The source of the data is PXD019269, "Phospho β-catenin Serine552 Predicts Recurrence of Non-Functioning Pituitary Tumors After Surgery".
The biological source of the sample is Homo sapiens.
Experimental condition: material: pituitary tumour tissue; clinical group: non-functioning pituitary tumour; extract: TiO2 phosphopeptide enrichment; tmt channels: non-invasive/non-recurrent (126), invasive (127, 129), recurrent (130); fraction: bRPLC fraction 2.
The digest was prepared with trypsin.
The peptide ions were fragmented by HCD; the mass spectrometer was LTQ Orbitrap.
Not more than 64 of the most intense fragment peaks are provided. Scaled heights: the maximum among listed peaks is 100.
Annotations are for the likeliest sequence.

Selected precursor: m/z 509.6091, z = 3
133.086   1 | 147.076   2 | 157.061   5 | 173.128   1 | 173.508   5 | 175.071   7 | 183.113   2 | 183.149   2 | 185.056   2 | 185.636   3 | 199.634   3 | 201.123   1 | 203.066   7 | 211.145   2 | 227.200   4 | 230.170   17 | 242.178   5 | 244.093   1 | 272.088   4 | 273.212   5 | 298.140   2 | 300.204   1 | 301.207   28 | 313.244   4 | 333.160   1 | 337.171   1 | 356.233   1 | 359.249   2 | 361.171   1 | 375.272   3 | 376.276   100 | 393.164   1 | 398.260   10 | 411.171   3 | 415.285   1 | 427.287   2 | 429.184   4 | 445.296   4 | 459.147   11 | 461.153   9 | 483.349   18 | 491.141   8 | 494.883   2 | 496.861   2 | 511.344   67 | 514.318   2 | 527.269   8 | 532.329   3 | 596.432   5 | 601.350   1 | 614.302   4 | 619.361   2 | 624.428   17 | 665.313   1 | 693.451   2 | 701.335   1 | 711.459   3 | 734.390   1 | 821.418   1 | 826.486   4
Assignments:
m/z 147.076: int SS-CO
m/z 157.061: int SS-H2O
m/z 173.128: int LS-CO
m/z 175.071: int SS
m/z 183.113: int LS-H2O
m/z 183.149: int PI-CO
m/z 185.056: int SD-H2O
m/z 201.123: int LS
m/z 203.066: int SD
m/z 211.145: int PI
m/z 230.170: tag ion
m/z 273.212: a1
m/z 301.207: b1
m/z 359.249: y1-NH3
m/z 376.276: y1
m/z 398.260: b2
m/z 483.349: a3
m/z 511.344: b3
m/z 527.269: y2
m/z 596.432: a4
m/z 614.302: y3
m/z 624.428: b4
m/z 693.451: b5-H2O
m/z 701.335: y4
m/z 711.459: b5
m/z 826.486: b6
Suggested sequence: (tmt)-APILSDSSC(triox)K(tmt), 90%
Modifications: a TMT 6/10/11-plex tag on the N-terminus, trioxidation on C9 and a TMT 6/10/11-plex tag on K10; Formula: C58[13C]8H113N13[15N]2O23S; Precursor mass error: -0.6 ppm; Measured neutral mass: 1525.805 Da